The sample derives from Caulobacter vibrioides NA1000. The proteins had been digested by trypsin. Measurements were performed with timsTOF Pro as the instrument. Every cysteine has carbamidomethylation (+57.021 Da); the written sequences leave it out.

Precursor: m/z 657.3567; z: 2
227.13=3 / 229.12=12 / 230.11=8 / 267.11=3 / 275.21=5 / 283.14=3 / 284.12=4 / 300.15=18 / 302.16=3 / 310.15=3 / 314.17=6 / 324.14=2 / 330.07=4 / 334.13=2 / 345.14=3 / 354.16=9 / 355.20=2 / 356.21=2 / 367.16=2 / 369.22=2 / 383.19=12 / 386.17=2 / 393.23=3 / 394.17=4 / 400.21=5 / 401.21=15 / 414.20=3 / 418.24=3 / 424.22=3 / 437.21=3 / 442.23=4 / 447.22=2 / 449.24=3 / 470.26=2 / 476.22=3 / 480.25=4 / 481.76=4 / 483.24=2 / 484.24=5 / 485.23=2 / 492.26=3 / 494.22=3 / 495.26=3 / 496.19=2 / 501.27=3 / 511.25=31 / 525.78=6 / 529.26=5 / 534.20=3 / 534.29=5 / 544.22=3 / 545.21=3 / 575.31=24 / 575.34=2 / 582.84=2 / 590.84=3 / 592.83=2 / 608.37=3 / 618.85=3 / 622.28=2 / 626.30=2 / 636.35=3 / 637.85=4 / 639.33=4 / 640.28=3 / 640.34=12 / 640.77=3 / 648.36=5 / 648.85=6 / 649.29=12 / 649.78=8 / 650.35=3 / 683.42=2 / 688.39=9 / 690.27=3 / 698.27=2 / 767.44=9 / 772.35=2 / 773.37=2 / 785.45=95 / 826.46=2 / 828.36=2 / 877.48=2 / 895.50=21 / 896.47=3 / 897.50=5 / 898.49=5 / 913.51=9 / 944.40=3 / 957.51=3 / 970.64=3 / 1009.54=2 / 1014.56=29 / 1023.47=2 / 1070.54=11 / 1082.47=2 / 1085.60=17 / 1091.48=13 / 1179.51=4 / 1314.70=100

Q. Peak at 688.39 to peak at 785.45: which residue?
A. Difference 97.06, in line with proline (P) (residue mass 97.05).

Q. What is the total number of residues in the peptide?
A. Residue count: 12.

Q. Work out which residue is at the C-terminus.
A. Residue: lysine (K).

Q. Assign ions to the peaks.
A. y2 +KK 275.21, y5 +GQD 575.31, y6 +I 688.39, y7 +P 785.45, y7++ 393.23, y8 +Q 913.51, y9 +T 1014.56, y10 +A 1085.60, b2 +DL 229.12, b3 +A 300.15, b4 +T 401.21, b5 +Q 529.26, y7-H2O 767.44, y8-H2O 895.50, y8-NH3 896.47, y10-H2O++ 534.29, y11-H2O++ 590.84, b4-H2O 383.19, b5-H2O 511.25, precursor-H2O++ 648.36, internal TQ 230.11, internal IGQD 414.20, precursor-H2O++ isotope 648.85

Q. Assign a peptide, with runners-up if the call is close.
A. DLATQPIGQDKK (0.99)

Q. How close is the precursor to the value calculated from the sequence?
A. With a calculated m/z of 657.3566, the error comes to +0.1 ppm.

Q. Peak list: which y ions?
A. y2, y5, y6, y7, y8, y9 and y10.

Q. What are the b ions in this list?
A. b2, b3, b4 and b5.

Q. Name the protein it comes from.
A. Aconitate hydratase (acnA, A0A0H3CE29), residues 568 to 579.